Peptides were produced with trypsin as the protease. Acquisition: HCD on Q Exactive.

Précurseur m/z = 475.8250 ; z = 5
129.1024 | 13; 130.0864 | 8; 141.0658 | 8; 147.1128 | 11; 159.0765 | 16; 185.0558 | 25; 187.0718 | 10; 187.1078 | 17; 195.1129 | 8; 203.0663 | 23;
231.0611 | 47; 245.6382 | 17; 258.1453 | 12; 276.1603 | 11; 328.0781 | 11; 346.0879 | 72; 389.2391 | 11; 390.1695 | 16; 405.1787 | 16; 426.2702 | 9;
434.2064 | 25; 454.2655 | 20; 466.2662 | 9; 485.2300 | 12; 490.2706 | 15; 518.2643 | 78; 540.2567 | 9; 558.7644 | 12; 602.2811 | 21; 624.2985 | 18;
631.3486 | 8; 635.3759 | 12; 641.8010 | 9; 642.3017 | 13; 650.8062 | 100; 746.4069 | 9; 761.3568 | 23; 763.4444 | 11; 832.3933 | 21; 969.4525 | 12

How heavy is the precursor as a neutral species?
2374.089 Da [(m/z − 1.00728) × 5].

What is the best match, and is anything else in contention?
KM[Oxidation]EIIDDDVPSFHAHGYQEK (99%)

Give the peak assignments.
y1 147.1128
y5 624.2985
y6 761.3568
y7 832.3933
y8 969.4525
y8^2 485.2300
y9^2 558.7644
y10^2 602.2811
y11^2 650.8062
y11^3 434.2064
b3 405.1787
b4 518.2643
b5 631.3486
y1-18 129.1024
y1-17 130.0864
y2-18 258.1453
y11-18^2 641.8010
b4-64 454.2655
a4 490.2706
int DD-28 203.0663
int DD 231.0611
int DDD 346.0879
int M[Oxidation]EI 390.1695
int PSFHA 540.2567
y11-18^2 M+1 642.3017